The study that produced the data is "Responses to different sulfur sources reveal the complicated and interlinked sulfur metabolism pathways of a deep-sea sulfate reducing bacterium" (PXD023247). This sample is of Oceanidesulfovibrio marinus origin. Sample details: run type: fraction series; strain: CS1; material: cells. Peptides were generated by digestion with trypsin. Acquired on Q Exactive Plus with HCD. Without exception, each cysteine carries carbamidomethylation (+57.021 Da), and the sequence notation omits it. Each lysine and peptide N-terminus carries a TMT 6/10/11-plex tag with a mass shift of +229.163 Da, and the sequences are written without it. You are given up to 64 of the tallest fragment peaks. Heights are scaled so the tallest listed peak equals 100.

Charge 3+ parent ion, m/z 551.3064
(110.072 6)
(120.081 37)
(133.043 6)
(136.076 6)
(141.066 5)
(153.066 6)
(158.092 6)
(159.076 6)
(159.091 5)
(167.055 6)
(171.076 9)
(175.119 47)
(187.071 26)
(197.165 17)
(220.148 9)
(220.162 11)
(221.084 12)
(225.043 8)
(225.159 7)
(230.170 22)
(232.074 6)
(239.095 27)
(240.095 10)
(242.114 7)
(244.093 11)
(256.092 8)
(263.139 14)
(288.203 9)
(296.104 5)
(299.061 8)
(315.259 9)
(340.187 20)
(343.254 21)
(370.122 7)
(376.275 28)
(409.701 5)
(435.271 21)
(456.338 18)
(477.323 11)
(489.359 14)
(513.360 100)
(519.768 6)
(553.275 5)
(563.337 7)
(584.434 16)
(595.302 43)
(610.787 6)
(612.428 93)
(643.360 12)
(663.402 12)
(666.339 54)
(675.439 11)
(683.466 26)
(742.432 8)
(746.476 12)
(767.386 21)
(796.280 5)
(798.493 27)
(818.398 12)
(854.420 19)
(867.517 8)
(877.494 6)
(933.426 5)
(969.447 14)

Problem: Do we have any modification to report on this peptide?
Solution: None to report.

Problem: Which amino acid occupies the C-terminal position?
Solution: R, arginine.

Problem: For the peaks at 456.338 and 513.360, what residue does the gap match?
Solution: They sit 57.022 apart, and that matches glycine (G) (residue mass 57.021).

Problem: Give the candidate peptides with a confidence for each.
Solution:
#1 ILGVADSTACFLR 99%

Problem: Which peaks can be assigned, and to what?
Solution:
120.081	imm(F)
133.043	imm(C(cam))
158.092	y1-NH3
159.076	internal AD-CO
175.119	y1
187.071	internal AD
230.170	whole tag
232.074	internal AC
288.203	y2
315.259	a1
343.254	b1
435.271	y3
456.338	b2
513.360	b3
584.434	a4
595.302	y4
612.428	b4
666.339	y5
683.466	b5
767.386	y6
798.493	b6
854.420	y7
867.517	b7-H2O
969.447	y8

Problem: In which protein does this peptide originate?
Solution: HTH gntR-type domain-containing protein (DQK91_07995, A0A6P1ZIK3), residues 7 to 19 (shared; other genes: 1).

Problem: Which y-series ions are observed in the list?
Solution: y1, y2, y3, y4, y5, y6, y7 and y8.

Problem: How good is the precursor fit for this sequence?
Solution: Expected m/z 551.3061; deviation +0.5 ppm.